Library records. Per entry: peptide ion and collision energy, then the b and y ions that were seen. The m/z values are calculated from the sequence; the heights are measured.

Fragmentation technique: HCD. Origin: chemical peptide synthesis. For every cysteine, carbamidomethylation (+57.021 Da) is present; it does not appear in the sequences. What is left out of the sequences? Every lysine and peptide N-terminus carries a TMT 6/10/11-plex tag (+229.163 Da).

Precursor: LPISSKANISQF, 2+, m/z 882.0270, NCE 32
294.145 20 y2; 343.254 779 b1; 381.177 10 y3; 440.307 30 b2; 542.860 40 b6++
553.391 70 b3; 578.379 60 b7++; 635.400 250 b8++; 640.423 30 b4; 691.942 340 b9++
710.904 110 y11++; 727.455 20 b5; 735.458 240 b10++; 799.488 340 b11++; 1036.599 40 y7
1084.713 30 b6; 1123.631 70 y8; 1155.750 20 b7; 1210.663 140 y9; 1269.793 30 b8
1323.747 40 y10; 1382.877 20 b9; 1420.800 999 y11; 1469.909 20 b10

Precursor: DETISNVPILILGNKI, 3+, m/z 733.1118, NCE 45
345.197 260 b1; 474.240 200 b2; 489.360 140 y2; 575.287 639 b3; 603.403 160 y3
660.424 729 y4; 688.371 340 b4; 773.508 390 y5; 775.404 420 b5; 886.592 180 y6
889.446 999 b6; 988.515 599 b7

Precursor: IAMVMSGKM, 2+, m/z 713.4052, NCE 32
343.254 539 b1; 414.291 370 b2; 507.316 50 y2; 545.332 430 b3; 564.338 160 y3
638.880 420 b8++; 644.400 430 b4; 651.370 340 y4; 775.441 220 b5; 782.410 539 y5
862.473 160 b6; 881.479 360 y6; 919.494 60 b7; 1012.519 390 y7; 1083.556 999 y8

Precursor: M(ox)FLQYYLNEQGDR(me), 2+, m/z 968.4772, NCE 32
189.135 999 y1; 304.162 30 y2; 361.183 100 y3; 377.206 370 b1; 489.242 380 y4
524.274 200 b2; 618.284 110 y5; 637.358 230 b3; 732.327 190 y6; 765.417 230 b4
845.411 210 y7; 928.480 559 b5; 1008.474 330 y8; 1091.543 100 b6; 1171.538 370 y9
1204.627 70 b7; 1299.596 360 y10; 1318.670 40 b8; 1412.680 230 y11; 1447.713 40 b9
1559.749 290 y12; 1747.820 40 b12

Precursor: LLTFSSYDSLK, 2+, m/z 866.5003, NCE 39
343.254 999 b1; 376.276 619 y1; 456.338 609 b2; 489.360 150 y2; 557.386 440 b3
576.392 769 y3; 691.419 160 y4; 704.454 160 b4; 791.486 150 b5; 854.482 110 y5
878.518 90 b6; 941.514 130 y6; 1028.546 190 y7; 1041.582 30 b7; 1156.609 240 b8
1175.615 140 y8; 1243.641 80 b9; 1276.662 170 y9; 1356.725 40 b10; 1389.746 110 y10

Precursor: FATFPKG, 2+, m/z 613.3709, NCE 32
377.239 360 b1; 433.297 30 y2; 448.276 290 b2; 530.350 999 y3; 549.323 350 b3
575.855 140 b6++; 677.418 300 y4; 696.392 500 b4; 778.466 330 y5; 849.503 400 y6

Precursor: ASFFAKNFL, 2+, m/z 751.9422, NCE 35
301.207 999 b1; 388.239 619 b2; 535.308 599 b3; 555.839 549 b6++; 612.861 919 b7++
682.376 759 b4; 686.395 549 b8++; 750.471 380 y4; 753.413 470 b5; 821.508 460 y5
968.577 320 y6; 1115.645 230 y7; 1202.677 450 y8